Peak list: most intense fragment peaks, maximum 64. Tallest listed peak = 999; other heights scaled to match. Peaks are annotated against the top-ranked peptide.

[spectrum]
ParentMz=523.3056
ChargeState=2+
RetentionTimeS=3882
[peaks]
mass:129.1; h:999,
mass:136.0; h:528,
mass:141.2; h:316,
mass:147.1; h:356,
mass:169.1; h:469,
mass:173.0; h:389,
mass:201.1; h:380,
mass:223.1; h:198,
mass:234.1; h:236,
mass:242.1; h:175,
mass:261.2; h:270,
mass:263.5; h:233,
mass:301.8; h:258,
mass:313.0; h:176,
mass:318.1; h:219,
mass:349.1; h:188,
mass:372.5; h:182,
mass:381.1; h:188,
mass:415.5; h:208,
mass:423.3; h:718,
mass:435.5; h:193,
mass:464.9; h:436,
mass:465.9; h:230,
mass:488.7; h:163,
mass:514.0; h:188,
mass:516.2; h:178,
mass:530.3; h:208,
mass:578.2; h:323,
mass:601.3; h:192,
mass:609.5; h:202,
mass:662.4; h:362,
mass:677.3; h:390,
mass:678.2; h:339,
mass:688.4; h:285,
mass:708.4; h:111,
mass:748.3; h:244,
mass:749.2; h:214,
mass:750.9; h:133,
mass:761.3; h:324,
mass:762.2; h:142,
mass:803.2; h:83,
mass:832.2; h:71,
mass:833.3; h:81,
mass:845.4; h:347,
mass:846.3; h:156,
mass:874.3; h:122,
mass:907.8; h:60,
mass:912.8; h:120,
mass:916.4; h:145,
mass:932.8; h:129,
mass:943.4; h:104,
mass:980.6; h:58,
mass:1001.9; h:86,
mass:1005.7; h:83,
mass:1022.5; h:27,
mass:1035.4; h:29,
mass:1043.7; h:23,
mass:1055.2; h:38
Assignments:
| m/z | ion |
|---|---|
| 147.1 | y1 +K |
| 261.2 | y3 +GG |
| 318.1 | y4 +G |
| 464.9 | y5 +F |
| 578.2 | y6 +L |
| 677.3 | y7 +V |
| 748.3 | y8 +A |
| 845.4 | y9 +P |
| 423.3 | y9^2 |
| 201.1 | b2 +LS |
| 129.1 | y1-H2O |
| 173.0 | a2 |
| 846.3 | y9 isotope |
Top hit: LSPAVLFGGGK
Match probability: 99%
Modifications: none; Formula: C49H80N12O13; Order taken from the database: L1-S2

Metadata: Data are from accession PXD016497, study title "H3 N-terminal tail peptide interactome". The specimen is from Xenopus laevis. Conditions of this sample: material: egg extract; extract: biotinylated H3.3 N-terminal tail peptide pull-down, streptavidin beads. Proteins were cut into peptides with trypsin. Spectra were recorded on Orbitrap Fusion using HCD fragmentation. Expect fragment mass errors of up to 0.5 m/z.